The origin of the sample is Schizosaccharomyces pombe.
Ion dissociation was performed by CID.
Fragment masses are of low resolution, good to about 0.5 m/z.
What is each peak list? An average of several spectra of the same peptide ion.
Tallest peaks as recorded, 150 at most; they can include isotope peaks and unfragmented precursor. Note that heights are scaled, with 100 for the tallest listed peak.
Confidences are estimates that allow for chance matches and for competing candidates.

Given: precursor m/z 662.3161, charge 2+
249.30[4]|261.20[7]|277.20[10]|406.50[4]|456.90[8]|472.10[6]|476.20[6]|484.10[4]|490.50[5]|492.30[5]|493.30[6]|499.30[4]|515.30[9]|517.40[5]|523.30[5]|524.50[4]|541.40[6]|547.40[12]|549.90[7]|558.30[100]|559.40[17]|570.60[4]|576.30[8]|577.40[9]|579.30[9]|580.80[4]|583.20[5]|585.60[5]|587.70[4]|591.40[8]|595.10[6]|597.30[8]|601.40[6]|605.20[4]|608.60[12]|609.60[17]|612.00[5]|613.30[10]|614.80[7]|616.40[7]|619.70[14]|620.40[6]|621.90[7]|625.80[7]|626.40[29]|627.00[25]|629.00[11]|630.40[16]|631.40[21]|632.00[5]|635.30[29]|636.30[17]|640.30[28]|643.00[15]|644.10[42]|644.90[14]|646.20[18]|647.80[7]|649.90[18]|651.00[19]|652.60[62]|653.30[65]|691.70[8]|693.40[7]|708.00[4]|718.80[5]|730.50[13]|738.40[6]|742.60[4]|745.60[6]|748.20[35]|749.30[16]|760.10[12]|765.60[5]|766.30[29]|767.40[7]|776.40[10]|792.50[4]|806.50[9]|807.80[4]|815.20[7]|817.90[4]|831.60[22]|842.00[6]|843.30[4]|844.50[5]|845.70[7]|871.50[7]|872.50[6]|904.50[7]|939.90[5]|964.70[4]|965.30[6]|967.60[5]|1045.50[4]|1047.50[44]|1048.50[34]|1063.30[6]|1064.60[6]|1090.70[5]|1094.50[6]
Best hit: FESEC[+57.0215]IPTVNK [98%]
Molecular formula: C57H90N14O20S | Calculated mass: 1322.6177 Da | Explained intensity: 33% | Bond coverage: 4 of 10 | Protein's organism: Schizosaccharomyces pombe | Stretches of unproven order: F1-E2, S3-E4, C5-I6, P7-V9, N10-K11
What each peak is:
558.30 y5
653.30 precursor-H2O 2+
1047.50 y9
748.20 b6-H2O
1048.50 y9 isotope
635.30 b5-H2O
766.30 b6
559.40 y5 isotope
749.30 b6-H2O isotope
277.20 b2
767.40 b6 isotope
261.20 y2
493.30 b4
1045.50 b9-H2O